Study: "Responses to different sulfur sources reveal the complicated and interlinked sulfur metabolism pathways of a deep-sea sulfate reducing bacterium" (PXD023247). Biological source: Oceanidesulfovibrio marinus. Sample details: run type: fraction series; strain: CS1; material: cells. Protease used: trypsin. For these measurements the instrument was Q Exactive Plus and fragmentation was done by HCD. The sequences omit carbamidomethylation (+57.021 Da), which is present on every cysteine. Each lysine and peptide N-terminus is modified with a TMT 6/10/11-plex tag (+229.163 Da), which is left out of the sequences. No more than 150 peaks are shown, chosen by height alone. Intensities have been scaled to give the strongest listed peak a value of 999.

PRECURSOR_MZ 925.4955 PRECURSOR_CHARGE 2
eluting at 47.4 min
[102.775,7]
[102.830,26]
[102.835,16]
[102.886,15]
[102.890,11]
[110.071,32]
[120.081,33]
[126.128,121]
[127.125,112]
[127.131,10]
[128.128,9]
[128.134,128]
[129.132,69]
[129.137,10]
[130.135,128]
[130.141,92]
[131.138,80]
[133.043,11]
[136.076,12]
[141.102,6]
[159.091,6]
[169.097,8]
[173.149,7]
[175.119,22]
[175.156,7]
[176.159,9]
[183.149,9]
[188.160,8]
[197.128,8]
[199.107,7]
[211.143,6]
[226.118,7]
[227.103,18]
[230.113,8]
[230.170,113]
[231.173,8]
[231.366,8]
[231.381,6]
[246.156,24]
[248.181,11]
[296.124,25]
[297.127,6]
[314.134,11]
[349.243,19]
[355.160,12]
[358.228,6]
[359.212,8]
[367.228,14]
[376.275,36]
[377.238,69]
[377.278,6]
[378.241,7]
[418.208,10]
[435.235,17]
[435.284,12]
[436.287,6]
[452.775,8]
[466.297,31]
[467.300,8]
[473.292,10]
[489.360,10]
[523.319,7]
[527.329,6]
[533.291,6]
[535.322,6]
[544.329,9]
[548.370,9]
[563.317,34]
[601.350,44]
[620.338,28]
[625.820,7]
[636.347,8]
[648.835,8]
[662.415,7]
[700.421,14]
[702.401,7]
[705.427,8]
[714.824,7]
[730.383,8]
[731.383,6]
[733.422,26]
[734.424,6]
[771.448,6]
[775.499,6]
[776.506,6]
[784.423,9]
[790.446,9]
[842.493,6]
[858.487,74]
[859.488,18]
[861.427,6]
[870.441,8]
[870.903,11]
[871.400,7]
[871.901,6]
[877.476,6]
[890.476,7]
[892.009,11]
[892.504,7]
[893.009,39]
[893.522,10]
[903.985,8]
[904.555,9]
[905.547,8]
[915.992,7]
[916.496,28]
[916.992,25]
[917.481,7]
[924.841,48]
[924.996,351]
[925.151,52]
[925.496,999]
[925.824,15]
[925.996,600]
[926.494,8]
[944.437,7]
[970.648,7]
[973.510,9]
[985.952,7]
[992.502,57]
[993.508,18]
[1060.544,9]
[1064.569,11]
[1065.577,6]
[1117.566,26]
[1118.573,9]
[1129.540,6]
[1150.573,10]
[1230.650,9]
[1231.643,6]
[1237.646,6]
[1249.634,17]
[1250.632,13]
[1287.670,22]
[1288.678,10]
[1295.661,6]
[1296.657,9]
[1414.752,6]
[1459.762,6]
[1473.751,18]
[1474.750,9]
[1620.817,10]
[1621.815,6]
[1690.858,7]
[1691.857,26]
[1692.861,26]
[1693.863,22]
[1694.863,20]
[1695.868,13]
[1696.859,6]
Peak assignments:
y1 +K 376.275
y2 +N[Ammonia-loss] 473.292
y3 +A 544.329
y4 +G 601.350
y5 +V 700.421
y7 +GT 858.487
y8 +D 973.510
y9 +S 1060.544
y10 +G 1117.566
y11 +L 1230.650
y12 +G 1287.670
y13 +W 1473.751
b1 +F 377.238
b2 +W 563.317
b3 +G 620.338
b4 +L 733.422
b5 +G 790.446
b6 +S 877.476
b7 +D 992.502
b9 +GT 1150.573
b10 +V 1249.634
a1 349.243
a2 535.322
a4 705.427
parent-H2O^2 916.496
parent^2 925.496
imm F 120.081
imm W 159.091
tag ion 230.170
tag reporter 126.128
tag reporter 127.125
tag reporter 127.131
tag reporter 128.128
tag reporter 128.134
tag reporter 129.132
tag reporter 129.137
tag reporter 130.135
tag reporter 130.141
tag reporter 131.138
tag ion isotope 231.173
y1 isotope 377.278
b1 isotope 378.241
b4 isotope 734.424
y7 isotope 859.488
parent-H2O^2 isotope 916.992
parent^2 isotope 925.996
parent^2 2nd isotope 926.494
b7 isotope 993.508
y10 isotope 1118.573
y11 isotope 1231.643
b10 isotope 1250.632
y12 isotope 1288.678
y13 isotope 1474.750
Candidate: FWGLGSDGTVGAN[Ammonia-loss]K, probability 75%; alternatively other, probability 25%